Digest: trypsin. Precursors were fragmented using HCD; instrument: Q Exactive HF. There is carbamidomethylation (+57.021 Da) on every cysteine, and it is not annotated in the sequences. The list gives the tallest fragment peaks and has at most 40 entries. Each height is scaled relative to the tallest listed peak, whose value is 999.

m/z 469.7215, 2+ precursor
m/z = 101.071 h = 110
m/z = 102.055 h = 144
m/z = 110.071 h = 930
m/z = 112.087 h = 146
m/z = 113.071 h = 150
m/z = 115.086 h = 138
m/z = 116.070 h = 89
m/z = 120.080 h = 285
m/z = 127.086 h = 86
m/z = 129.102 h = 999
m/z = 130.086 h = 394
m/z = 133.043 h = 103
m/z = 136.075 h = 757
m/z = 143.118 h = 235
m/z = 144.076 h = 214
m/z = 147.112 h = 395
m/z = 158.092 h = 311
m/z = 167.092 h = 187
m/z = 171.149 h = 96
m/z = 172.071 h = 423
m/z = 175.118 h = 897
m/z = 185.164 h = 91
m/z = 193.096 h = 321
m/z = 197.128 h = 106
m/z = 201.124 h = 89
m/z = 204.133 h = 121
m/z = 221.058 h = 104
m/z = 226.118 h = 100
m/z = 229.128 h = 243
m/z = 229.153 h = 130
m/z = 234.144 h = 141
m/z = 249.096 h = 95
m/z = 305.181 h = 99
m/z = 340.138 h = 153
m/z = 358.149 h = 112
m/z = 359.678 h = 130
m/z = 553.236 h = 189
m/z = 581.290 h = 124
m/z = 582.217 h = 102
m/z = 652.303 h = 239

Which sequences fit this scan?
GYHFEASK, probability 99%

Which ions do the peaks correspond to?
147.112 y1+, 234.144 y2+, 305.181 y3+, 581.290 y5+, 359.678 y6++, 358.149 b3+, 129.102 y1-H2O+, 130.086 y1-NH3+, 340.138 b3-H2O+, 193.096 a2+, 102.055 Imm-E, 110.071 Imm-H, 120.080 Imm-F, 136.075 Imm-Y

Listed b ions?
b3.

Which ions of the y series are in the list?
y1, y2, y3, y5 and y6.